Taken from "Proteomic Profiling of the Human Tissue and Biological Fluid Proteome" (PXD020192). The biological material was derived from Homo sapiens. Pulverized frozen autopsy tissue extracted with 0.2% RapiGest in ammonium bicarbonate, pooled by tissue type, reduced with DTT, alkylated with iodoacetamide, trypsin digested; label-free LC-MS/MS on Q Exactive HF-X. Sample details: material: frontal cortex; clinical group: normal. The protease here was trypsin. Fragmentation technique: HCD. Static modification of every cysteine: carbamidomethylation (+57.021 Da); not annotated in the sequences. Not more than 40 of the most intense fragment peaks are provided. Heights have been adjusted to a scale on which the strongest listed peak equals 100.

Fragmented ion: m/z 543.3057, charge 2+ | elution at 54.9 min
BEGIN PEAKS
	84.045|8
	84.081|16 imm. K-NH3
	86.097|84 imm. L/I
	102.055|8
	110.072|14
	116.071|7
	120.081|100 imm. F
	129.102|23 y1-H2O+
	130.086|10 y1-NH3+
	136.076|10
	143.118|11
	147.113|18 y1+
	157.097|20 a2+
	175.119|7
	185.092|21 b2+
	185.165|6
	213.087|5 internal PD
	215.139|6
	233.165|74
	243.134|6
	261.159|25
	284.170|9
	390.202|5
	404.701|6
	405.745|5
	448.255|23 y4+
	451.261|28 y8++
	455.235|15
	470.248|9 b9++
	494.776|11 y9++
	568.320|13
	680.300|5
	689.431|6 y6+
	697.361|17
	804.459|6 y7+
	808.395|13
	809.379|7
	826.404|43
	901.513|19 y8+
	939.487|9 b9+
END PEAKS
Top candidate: PSPDKLPGFK
Reliability: near certain
Modified residues: none; Theoretical neutral mass: 1084.5917 Da; Matched intensity: 56%; Backbone bonds with an ion: 6 of 9; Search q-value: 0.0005; Organism: Homo sapiens; Observed mass: 1084.597 Da; Peptide ends: one end was not made by the enzyme; Residues whose order the peaks leave open: K5-L6, P7-F9